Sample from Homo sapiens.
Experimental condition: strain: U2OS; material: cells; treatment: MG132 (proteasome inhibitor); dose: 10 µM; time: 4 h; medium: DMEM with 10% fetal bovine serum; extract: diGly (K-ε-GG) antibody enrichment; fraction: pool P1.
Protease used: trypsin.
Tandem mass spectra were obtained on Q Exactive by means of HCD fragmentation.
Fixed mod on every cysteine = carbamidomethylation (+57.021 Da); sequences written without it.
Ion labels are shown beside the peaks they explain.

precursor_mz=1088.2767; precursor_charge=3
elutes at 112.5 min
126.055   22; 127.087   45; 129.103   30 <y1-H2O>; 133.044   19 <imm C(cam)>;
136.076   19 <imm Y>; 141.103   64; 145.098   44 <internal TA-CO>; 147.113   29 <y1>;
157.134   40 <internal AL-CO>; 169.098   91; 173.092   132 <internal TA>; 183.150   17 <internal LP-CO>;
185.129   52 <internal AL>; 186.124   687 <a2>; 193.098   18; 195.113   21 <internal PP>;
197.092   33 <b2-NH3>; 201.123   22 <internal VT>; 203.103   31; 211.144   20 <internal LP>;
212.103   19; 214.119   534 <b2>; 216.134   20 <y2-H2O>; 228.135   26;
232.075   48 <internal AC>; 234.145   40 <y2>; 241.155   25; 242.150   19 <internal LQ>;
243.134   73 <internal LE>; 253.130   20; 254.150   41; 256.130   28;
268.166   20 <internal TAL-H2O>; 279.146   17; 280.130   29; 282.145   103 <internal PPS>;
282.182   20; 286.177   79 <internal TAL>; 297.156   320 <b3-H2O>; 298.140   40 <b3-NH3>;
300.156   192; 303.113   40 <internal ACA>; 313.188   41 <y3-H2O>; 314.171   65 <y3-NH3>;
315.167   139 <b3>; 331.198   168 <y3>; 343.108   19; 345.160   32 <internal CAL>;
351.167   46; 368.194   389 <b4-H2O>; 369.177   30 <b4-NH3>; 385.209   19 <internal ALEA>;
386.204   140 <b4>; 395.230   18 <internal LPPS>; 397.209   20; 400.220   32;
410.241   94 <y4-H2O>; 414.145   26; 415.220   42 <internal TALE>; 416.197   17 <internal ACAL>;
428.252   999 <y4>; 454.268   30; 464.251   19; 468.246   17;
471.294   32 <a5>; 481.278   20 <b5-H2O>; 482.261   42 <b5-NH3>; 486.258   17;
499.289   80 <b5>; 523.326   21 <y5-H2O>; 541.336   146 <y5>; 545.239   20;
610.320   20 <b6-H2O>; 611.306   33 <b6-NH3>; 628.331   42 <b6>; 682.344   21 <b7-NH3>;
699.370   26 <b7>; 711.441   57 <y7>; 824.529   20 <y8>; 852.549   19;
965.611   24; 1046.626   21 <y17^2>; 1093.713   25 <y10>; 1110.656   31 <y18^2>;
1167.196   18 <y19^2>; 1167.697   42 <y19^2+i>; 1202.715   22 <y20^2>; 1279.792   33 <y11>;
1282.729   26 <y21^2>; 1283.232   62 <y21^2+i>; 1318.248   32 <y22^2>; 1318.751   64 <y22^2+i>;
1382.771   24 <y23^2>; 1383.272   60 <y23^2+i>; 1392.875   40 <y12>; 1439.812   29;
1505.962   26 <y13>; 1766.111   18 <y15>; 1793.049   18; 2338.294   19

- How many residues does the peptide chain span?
  The peptide has 28 residues.

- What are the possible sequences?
  NVTALEACALQYYFLILWRILGILPPSK
Assignment confidence: 99%
Next best: -

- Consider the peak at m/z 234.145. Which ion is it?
  At m/z 234.145 the ion is y2, which denotes the last 2 residues (SK), charge 1+.

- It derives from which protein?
  E3 ubiquitin-protein ligase UBR4 (UBR4, Q5T4S7), residues 990 to 1017.